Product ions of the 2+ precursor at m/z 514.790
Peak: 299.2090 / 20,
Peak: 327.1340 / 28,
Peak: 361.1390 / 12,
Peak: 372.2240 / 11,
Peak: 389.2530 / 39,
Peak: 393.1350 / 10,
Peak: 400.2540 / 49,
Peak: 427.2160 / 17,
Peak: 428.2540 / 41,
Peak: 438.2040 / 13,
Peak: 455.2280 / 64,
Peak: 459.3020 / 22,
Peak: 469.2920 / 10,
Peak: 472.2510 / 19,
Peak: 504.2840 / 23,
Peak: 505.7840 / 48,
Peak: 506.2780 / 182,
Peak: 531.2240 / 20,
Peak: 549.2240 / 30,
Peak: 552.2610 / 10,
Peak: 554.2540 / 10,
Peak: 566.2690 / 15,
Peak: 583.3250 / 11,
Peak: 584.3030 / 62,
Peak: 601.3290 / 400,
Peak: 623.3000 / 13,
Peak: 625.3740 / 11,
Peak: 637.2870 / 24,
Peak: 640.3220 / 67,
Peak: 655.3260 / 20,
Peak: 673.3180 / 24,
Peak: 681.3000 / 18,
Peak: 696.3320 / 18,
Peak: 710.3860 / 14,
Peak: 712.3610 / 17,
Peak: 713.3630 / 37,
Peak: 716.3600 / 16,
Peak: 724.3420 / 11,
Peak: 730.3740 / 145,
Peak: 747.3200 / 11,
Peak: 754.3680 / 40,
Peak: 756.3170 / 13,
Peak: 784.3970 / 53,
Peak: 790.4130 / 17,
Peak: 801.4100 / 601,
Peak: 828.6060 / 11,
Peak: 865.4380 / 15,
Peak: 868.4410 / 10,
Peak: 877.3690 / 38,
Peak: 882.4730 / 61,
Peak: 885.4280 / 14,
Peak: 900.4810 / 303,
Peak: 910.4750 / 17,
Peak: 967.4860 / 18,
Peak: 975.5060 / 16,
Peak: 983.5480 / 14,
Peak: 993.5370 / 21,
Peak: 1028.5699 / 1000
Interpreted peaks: y3+ (389.2530), y4+ (504.2840), y5+ (601.3290), y6+ (730.3740), y7+ (801.4100), y8+ (900.4810), b3+ (299.2090), b4+ (428.2540), b6+ (640.3220), b7+ (754.3680), b8+ (882.4730), y3-NH3+ (372.2240), y5-H2O+ (583.3250), y5-NH3+ (584.3030), y6-H2O+ (712.3610), y7-NH3+ (784.3970), b6-NH3+ (623.3000), b8-NH3+ (865.4380), a4+ (400.2540), precursor-H2O++ (505.7840), precursor-NH3++ (506.2780), precursor+ (1028.5699), internal-PDNK (455.2280)
Candidate peptides:
- KVAEPDNKK (prob. 0.99)
Elemental formula: C44H77N13O15
Monoisotopic mass: 1027.5662 Da
Bonds covered: 8 of 8
Protein match: DNA topoisomerase 1 (Top1, Q04750)
Protein's organism: Mus musculus
Residues whose order the peaks leave open: none

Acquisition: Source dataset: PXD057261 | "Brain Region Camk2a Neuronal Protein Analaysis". The specimen is from Mus musculus. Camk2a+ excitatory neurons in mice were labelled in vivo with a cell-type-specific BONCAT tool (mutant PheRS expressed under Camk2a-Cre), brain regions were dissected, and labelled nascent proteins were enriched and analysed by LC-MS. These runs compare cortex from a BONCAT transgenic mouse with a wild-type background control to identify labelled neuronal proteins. Conditions of this sample: extract: BONCAT-labelled protein enrichment (DBCO beads). Digestion was done with trypsin. The instrument was timsTOF Pro.